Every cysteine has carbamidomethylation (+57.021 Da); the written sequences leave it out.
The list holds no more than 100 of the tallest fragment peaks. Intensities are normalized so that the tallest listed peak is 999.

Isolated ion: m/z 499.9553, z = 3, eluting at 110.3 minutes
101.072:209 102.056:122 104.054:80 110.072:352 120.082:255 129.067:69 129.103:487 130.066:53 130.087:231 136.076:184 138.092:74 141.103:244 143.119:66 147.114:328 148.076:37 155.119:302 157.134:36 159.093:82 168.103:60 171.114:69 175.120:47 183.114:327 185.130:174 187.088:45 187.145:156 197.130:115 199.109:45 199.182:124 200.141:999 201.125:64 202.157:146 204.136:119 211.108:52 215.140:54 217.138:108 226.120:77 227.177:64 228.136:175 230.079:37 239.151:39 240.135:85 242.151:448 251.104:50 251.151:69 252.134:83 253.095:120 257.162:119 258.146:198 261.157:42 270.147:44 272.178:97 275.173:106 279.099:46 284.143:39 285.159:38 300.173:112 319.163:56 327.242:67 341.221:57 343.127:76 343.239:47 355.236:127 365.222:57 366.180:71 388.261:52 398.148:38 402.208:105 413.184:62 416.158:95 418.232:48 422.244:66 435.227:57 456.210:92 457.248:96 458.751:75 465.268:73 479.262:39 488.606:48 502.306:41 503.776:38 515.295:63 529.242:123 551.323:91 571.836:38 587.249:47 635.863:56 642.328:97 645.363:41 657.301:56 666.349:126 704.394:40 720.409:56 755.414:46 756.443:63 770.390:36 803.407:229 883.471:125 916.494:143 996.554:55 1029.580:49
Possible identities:
1. NLGALLLHDYIQK: 99%
Chemical formula: C69H112N18O19 | Calculated monoisotopic mass: 1496.8351 Da | Error: +6.0 ppm | Backbone bonds with an ion: 11 of 12 | Organism: Candida albicans | Measured neutral mass: 1496.844 Da | Order not fixed by the main ion series: N1-L2
Peaks accounted for:
101.072,Imm-Q
110.072,Imm-H
129.103,y1-H2O
130.087,y1-NH3
136.076,Imm-Y
138.092,y2++
147.114,y1
200.141,a2
211.108,b2-NH3
228.136,b2
242.151,int. LGA
257.162,a3
258.146,y2-NH3
275.173,y2
285.159,b3
355.236,int. LGAL
366.180,int. LHD
388.261,y3
402.208,y6++
416.158,int. HDY
458.751,y7++
465.268,b9-H2O++
479.262,int. LLHD
515.295,y8++
529.242,int. LHDY
551.323,y4
571.836,y9++
635.863,y11++
666.349,y5
803.407,y6
916.494,y7
1029.580,y8

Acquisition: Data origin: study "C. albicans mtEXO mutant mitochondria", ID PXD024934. Organism(s): Candida albicans. The sample: material: isolated mitochondria; extract: FASP trypsin digest. The peptides result from digestion with trypsin. Instrument: LTQ Orbitrap Elite, HCD.